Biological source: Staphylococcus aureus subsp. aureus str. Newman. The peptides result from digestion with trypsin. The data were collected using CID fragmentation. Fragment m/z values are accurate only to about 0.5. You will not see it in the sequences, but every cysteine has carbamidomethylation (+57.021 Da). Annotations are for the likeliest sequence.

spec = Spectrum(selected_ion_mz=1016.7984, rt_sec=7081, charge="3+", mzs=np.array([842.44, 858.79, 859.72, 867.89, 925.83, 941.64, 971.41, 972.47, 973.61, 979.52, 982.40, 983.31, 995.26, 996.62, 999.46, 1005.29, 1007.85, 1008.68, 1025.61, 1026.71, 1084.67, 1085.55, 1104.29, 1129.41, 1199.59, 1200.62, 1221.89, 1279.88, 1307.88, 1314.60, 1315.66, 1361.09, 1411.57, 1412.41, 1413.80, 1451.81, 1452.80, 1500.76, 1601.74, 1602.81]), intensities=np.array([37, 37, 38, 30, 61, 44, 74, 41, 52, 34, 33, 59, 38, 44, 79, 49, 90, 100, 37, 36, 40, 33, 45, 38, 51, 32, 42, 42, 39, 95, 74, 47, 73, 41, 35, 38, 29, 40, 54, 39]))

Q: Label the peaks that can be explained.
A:
ion	m/z
y7	842.44
y8 +E	971.41
y9 +I	1084.67
y10 +D	1199.59
y11 +D	1314.60
y12 +V	1413.80
y13 +S	1500.76
y14 +T	1601.74
y20++	1221.89
y22++ +YD	1361.09
y23++ +T	1411.57
b16++	983.31
b18++ +IE	1104.29
b24++	1451.81
y8 isotope	972.47
y9 isotope	1085.55
y10 isotope	1200.62
y11 isotope	1315.66
y14 isotope	1602.81

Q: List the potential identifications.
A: INTYDWFKEHLTSVDDIENYDSTDK, 99%

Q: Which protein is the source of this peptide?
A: Pyruvate ferredoxin oxidoreductase, beta subunit (porB, A0A0H3KCH0), residues 205 to 229.

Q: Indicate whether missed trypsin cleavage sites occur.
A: Yes: after K8 (1 in all).